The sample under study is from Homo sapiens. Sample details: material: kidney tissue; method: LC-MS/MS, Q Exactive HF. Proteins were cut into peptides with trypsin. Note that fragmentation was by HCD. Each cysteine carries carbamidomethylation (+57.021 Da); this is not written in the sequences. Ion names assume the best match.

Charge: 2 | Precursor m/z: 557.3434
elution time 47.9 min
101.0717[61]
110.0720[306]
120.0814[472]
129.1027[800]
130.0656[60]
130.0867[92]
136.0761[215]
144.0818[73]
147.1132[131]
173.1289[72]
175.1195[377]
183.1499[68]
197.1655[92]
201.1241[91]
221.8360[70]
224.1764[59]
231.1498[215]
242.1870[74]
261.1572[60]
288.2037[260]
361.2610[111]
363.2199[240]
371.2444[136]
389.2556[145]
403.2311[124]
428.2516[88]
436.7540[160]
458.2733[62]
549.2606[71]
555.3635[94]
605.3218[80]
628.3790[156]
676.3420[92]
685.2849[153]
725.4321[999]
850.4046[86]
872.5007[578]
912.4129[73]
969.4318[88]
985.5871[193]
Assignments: y1 +R 175.1195; y3 +PV 371.2444; y4 +S 458.2733; y6 +GL 628.3790; y7 +P 725.4321; y7 2+ 363.2199; y8 +F 872.5007; y8 2+ 436.7540; y9 +I 985.5871; b2 +KI 242.1870; b3 +F 389.2556; b2-H2O 224.1764; a3 361.2610; int LS-CO 173.1289; int LS 201.1241; imm(F) 120.0814
Candidate: KIFPGLSPVR 99%
PTMs: none
Elemental formula: C53H88N14O12
Calculated mass: 1112.6706 Da
Precursor mass error: +1.5 ppm
Matched intensity: 53%
Bonds covered: 7 of 9
Residues whose order the peaks leave open: G5-L6, P8-V9